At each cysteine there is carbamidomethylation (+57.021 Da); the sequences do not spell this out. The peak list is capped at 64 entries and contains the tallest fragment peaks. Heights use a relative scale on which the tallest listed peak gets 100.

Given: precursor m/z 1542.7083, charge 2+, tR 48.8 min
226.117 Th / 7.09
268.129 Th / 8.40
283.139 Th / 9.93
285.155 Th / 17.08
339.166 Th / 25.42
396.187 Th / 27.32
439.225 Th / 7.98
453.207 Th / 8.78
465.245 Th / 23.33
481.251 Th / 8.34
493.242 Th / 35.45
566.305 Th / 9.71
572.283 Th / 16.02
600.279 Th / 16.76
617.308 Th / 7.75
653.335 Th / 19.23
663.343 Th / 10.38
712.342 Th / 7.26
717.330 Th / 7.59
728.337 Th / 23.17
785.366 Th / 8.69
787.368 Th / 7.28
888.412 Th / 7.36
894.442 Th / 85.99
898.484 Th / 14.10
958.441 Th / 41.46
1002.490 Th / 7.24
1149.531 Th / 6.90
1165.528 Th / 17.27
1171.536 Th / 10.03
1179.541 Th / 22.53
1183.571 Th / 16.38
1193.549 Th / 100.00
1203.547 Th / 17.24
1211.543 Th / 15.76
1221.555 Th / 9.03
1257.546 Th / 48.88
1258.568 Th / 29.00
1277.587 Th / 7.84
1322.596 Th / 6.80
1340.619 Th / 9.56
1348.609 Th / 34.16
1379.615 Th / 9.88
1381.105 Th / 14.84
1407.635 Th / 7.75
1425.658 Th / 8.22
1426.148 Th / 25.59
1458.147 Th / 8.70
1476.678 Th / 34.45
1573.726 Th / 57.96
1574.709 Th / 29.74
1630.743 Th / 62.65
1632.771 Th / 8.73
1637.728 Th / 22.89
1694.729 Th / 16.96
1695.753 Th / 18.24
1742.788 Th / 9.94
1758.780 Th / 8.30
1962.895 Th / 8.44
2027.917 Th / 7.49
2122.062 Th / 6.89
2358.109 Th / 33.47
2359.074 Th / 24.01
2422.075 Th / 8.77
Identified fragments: 566.305 (y6-CH4SO); 653.335 (y7-CH4SO); 663.343 (b8); 717.330 (y7); 894.442 (y10-CH4SO); 958.441 (y10); 1179.541 (y25-CH4SO++); 1193.549 (y13-CH4SO); 1211.543 (y25++); 1257.546 (y13); 1322.596 (y14-CH4SO); 1379.615 (y15-CH4SO); 1476.678 (y16-CH4SO); 1573.726 (y17-CH4SO); 1630.743 (y18-CH4SO); 1637.728 (y17); 1694.729 (y18); 1962.895 (y21-CH4SO); 2422.075 (y25)
Likeliest peptide: GLP[Oxidation]GPPGAP[Oxidation]GPQGFQGPPGEP[Oxidation]GEP[Oxidation]GASGPM[Oxidation]GPR
Confidence in the match: long shot
Not ruled out: GLPGPP[Oxidation]GAP[Oxidation]GPQGFQGPPGEP[Oxidation]GEP[Oxidation]GASGPM[Oxidation]GPR (long shot); GLP[Oxidation]GPPGAP[Oxidation]GPQGFQGPPGEP[Oxidation]GEP[Oxidation]GASGP[Oxidation]MGPR (long shot); GLP[Oxidation]GPPGAP[Oxidation]GPQGFQGPPGEP[Oxidation]GEP[Oxidation]GASGPMGP[Oxidation]R (long shot)

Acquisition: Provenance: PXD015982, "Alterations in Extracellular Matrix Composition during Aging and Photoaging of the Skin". Sample species: Homo sapiens. Recorded for this sample: material: skin, forearm (sun-exposed); extract: insoluble ECM fraction (CNBr digest). The peptides come from proteins digested with trypsin. These are HCD spectra acquired on LTQ Orbitrap Velos.